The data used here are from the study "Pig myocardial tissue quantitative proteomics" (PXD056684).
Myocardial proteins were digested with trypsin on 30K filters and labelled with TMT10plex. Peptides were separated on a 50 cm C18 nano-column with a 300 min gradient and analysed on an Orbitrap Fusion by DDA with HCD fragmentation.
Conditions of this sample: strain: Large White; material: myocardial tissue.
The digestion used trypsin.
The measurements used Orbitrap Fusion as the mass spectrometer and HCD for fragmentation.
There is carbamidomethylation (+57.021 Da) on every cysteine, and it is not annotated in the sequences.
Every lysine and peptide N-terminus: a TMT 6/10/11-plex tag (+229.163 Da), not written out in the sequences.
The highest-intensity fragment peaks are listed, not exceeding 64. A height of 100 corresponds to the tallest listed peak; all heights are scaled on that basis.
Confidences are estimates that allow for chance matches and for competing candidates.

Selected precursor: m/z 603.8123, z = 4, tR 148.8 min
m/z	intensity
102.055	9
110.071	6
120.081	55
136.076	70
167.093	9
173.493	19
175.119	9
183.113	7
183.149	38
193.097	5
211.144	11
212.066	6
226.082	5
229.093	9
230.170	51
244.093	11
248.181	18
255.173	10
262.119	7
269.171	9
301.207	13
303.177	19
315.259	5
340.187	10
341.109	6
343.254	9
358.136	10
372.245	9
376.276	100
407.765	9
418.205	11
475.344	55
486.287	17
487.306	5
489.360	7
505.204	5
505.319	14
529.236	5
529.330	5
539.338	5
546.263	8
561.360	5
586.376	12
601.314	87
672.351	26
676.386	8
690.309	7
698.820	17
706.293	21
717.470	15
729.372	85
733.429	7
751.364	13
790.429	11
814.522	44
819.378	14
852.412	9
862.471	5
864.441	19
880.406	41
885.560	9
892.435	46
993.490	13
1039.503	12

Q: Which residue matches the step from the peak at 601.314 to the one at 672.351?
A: Measured gap 71.037 versus residue mass 71.037: a match to alanine (A).

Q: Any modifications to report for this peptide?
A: The answer is no.

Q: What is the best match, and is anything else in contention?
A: AANDAGYFNNEMAPIEVK
Certainty: almost certain

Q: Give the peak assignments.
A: Imm-E 102.055, Imm-F 120.081, Imm-Y 136.076, PI-CO internal 183.149, PI internal 211.144, NE-H2O internal 226.082, NN internal 229.093, whole tag 230.170, NE internal 244.093, FN internal 262.119, b1 301.207, PIE internal 340.187, NNE internal 358.136, b2 372.245, y1 376.276, y5++ 407.765, y2 475.344, b3 486.287, FNNE internal 505.204, y3-H2O 586.376, b4 601.314, b5 672.351, y4 717.470, b6 729.372, y5 814.522, a7 864.441, y6 885.560, b7 892.435, b8 1039.503

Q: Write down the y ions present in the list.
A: y1, y2, y4, y5 and y6.

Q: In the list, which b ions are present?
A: b1, b2, b3, b4, b5, b6, b7 and b8.

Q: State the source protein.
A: Acetyl-CoA acyltransferase 2 (ACAA2, A0A8D0NUH5), residues 192 to 209.